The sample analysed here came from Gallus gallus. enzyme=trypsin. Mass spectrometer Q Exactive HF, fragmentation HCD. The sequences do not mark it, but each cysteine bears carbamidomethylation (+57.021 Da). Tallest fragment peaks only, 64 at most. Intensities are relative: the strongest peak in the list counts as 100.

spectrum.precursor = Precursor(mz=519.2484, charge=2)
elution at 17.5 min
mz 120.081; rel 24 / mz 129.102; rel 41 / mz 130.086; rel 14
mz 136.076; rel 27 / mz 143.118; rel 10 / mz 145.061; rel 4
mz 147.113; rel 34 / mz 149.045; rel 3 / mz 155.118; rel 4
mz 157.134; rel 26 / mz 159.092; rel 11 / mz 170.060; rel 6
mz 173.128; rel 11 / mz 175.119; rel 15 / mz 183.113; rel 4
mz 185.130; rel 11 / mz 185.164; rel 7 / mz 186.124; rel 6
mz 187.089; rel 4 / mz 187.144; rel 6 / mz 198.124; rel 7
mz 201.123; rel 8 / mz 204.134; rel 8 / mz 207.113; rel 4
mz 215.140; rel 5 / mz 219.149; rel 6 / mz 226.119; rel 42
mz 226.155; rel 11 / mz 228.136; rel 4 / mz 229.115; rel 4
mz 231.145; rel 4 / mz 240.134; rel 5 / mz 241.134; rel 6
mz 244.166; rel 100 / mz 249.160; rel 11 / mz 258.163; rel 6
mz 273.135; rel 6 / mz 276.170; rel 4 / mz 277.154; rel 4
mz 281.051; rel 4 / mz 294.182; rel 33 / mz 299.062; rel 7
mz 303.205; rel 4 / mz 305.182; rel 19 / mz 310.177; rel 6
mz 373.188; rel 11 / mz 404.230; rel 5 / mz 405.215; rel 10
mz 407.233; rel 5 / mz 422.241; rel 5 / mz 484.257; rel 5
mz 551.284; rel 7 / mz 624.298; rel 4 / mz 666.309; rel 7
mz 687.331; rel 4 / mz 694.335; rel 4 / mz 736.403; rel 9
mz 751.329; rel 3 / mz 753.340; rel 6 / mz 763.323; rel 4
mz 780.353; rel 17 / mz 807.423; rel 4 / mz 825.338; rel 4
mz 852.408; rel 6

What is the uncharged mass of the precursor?
Evaluating 2 × (m/z − 1.00728) gives 1036.482 Da.

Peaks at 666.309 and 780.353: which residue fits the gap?
The residue matching the gap of 114.044 is asparagine (N), residue mass 114.043.

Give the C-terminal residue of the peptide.
The residue is lysine (K).

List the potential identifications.
GSINDGAEFK
Reliability: 0.99

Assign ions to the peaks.
imm(F) = 120.08 | y1-H2O = 129.10 | y1-NH3 = 130.09 | b2 = 145.06 | y1 = 147.11 | b3-H2O = 240.13 | y2-H2O = 276.17 | y2-NH3 = 277.15 | y2 = 294.18 | y3-H2O = 405.22 | y5 = 551.28 | y6 = 666.31 | y7-NH3 = 763.32 | y7 = 780.35

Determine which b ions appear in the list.
b2.

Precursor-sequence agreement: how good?
Against the calculated m/z of 519.2485, the error is -0.3 ppm.